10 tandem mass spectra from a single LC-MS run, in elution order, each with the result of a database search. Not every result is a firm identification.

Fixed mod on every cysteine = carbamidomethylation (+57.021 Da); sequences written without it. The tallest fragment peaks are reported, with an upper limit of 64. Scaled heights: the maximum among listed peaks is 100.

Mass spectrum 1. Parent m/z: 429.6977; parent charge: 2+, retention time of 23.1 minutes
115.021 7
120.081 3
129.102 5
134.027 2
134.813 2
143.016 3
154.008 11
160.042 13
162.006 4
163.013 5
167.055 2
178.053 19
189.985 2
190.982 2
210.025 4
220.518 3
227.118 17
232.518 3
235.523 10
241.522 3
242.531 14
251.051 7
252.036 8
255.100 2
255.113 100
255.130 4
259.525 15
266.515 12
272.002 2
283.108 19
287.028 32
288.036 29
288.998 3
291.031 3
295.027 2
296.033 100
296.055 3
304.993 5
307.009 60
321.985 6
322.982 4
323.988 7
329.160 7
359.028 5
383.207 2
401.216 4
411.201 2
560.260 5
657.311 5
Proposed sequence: no reliable match

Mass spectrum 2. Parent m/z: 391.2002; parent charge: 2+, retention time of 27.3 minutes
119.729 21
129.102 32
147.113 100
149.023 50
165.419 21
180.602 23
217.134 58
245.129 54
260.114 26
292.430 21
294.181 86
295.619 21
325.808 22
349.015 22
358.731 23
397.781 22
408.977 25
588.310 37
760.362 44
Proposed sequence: no peptide assigned

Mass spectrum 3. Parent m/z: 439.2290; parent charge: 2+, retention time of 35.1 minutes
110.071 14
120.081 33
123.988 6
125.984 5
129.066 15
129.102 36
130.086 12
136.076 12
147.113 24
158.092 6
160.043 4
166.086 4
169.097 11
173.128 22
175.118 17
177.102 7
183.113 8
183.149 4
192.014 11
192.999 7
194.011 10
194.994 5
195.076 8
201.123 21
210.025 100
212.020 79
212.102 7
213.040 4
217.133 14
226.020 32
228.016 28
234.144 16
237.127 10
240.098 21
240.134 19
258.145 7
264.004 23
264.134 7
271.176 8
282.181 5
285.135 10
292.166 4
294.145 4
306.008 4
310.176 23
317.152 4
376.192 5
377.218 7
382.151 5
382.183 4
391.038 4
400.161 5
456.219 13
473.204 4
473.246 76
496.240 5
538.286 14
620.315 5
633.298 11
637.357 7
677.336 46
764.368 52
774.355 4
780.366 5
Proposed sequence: LSGFPSNR
Assignment confidence: 0.95
Peak annotations:
473.246  y4
764.368  y7
677.336  y6
120.081  immonium F
173.128  a2
201.123  b2
240.134  b3-H2O
175.118  y1
456.219  y4-NH3
237.127  y4 2+
183.113  b2-H2O
258.145  b3
158.092  y1-NH3
376.192  y3
620.315  y5

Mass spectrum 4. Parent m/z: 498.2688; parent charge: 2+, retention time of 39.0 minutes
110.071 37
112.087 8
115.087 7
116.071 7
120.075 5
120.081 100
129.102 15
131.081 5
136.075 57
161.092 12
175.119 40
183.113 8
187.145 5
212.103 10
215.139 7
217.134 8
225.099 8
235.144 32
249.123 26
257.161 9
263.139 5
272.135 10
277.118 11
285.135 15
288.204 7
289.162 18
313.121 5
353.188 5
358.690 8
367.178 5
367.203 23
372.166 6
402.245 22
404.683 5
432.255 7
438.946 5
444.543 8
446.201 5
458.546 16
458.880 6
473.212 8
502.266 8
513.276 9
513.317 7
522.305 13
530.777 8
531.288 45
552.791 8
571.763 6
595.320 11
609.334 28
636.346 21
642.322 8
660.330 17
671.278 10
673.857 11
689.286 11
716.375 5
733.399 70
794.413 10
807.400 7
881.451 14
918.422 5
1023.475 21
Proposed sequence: VYPNAYIR
Assignment confidence: 0.85
Alternatives: something unlisted, probability 0.15
Peak annotations:
733.399  y6
136.075  immonium Y
175.119  y1
235.144  a2
367.203  y6 2+
636.346  y5
522.305  y4
112.087  immonium R-NH3
358.690  y6-NH3 2+
288.204  y2
263.139  b2
716.375  y6-NH3
446.201  int. YPNA

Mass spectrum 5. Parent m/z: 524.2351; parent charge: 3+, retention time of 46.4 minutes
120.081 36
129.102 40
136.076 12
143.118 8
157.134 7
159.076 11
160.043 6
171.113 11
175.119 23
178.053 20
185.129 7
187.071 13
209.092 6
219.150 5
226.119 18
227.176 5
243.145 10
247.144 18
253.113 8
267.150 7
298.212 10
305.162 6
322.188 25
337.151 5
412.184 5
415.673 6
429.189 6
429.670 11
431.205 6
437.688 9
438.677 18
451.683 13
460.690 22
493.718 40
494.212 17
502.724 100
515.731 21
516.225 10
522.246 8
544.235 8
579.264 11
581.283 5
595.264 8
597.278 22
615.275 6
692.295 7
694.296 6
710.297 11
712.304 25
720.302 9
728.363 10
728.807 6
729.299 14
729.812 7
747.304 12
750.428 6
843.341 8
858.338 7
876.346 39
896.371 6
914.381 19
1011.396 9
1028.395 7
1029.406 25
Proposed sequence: unassigned

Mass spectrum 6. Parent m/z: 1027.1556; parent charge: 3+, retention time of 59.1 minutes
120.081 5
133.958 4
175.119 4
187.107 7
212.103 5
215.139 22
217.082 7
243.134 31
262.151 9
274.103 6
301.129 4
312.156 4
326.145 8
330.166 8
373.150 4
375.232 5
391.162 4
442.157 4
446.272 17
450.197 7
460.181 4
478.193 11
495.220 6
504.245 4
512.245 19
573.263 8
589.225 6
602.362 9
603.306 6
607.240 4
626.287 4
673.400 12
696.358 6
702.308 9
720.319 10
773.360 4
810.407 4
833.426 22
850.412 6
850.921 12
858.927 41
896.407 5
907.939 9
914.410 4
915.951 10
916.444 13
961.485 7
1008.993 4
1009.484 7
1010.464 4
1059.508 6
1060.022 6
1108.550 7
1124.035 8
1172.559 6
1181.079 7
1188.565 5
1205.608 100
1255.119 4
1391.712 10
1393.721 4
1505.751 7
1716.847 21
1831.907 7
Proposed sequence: unassigned

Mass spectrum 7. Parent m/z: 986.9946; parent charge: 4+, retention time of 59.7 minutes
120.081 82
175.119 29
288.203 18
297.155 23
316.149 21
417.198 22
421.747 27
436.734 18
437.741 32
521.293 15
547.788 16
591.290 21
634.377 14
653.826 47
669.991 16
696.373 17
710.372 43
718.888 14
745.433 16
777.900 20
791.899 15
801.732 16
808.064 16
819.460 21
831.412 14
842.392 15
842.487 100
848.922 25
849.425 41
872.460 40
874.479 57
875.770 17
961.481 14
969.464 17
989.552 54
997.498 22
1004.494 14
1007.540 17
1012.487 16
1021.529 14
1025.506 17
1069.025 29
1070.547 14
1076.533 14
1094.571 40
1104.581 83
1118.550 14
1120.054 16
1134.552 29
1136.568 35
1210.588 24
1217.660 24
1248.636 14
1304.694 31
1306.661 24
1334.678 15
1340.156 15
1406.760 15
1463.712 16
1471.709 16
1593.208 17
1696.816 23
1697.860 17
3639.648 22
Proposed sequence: unassigned

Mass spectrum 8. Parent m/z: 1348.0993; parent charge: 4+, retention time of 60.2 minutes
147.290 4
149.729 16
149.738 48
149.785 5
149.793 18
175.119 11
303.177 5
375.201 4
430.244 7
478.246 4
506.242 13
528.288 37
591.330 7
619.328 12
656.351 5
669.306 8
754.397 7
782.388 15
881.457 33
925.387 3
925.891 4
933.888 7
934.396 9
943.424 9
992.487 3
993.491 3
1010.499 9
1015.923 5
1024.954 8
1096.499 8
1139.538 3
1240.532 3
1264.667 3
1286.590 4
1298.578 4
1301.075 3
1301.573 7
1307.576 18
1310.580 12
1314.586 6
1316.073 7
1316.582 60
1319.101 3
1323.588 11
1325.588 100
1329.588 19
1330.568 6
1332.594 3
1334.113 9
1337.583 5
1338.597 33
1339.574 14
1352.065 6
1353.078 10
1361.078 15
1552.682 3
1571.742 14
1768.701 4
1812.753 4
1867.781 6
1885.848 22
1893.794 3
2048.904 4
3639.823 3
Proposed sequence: not identified

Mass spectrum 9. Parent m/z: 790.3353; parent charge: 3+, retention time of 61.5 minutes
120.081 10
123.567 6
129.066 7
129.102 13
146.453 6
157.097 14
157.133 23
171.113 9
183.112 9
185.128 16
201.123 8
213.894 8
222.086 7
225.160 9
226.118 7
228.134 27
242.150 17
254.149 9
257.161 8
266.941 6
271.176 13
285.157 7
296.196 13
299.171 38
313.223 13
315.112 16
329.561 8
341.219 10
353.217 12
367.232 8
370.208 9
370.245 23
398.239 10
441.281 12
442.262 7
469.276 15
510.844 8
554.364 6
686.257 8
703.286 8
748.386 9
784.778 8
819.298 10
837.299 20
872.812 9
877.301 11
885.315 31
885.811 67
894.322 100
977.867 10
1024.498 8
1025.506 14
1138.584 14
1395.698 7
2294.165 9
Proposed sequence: no peptide assigned

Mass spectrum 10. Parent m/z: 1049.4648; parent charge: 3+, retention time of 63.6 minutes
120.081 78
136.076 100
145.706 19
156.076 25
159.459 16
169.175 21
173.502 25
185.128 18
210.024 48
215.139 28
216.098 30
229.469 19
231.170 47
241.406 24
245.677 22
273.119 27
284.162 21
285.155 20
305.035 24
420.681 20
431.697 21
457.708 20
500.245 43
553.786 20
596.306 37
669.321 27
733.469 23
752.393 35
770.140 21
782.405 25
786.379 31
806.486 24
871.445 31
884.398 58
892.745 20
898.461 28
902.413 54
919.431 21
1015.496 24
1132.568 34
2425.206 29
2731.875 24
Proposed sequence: not identified

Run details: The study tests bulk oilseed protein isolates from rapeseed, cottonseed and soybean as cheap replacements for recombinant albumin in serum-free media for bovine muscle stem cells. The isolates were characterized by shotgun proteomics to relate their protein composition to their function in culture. Sample conditions: organism: Glycine max; material: soybean protein isolate; extract: alkaline extraction, acid precipitation, soluble at pH 7.2, ultrafiltration 3 kDa. Digestion protease: trypsin. Spectra were recorded on Orbitrap Exploris 480 using HCD fragmentation.